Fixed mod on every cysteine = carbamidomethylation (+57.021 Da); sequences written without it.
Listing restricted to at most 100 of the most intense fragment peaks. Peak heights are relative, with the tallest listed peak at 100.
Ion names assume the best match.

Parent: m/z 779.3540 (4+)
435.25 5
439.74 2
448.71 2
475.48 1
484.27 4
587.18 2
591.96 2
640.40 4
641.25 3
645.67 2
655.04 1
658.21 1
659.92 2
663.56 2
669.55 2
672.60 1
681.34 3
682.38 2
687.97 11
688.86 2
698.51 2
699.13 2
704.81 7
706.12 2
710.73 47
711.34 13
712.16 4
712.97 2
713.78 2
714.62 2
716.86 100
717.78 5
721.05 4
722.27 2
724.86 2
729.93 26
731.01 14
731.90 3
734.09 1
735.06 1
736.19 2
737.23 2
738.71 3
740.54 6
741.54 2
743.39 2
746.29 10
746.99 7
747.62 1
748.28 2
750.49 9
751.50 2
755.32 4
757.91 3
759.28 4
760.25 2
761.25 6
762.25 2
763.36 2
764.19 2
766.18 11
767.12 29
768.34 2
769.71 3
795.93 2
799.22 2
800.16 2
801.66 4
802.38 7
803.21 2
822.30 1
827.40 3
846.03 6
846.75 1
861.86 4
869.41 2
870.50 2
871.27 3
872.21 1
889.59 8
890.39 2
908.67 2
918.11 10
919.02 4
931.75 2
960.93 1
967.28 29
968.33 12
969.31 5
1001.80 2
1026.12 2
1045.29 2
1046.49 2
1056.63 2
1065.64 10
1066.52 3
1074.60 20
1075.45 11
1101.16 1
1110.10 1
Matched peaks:
687.97,y_13++
767.12,y_15++
918.11,y_19++
1074.60,y_22++
716.86,y_22+++
799.22,b_7
967.28,b_9
1065.64,y_22-H2O++
710.73,y_22-H2O+++
869.41,b_9-H3PO4
435.25,b_9-H3PO4++
1046.49,b_10-H2O
968.33,b_9 isotope
Match: KLSSSES(+79.97)PAPDTGSSAASGEADTSRPGTQQK
Estimated probability: 0.30
Close rivals: KLS(+79.97)SSESPAPDTGSSAASGEADTSRPGTQQK, probability 0.25; KLSS(+79.97)SESPAPDTGSSAASGEADTSRPGTQQK, probability 0.25; KLSSS(+79.97)ESPAPDTGSSAASGEADTSRPGTQQK, probability 0.20
These differ only in where the modification sits.
Protein: Kinesin-like protein KIF21A (Kif21a, Q9QXL2)
Residues: 853-883
Taxon: Mus musculus

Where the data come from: Origin (species): Mus musculus. Sample details: material: hippocampus; time: 9 months of age; extract: TiO2-enriched phosphopeptides. The proteins underwent trypsin digestion. Which instrument and fragmentation? LTQ Orbitrap Elite and CID. Fragment tolerance: 0.5 m/z.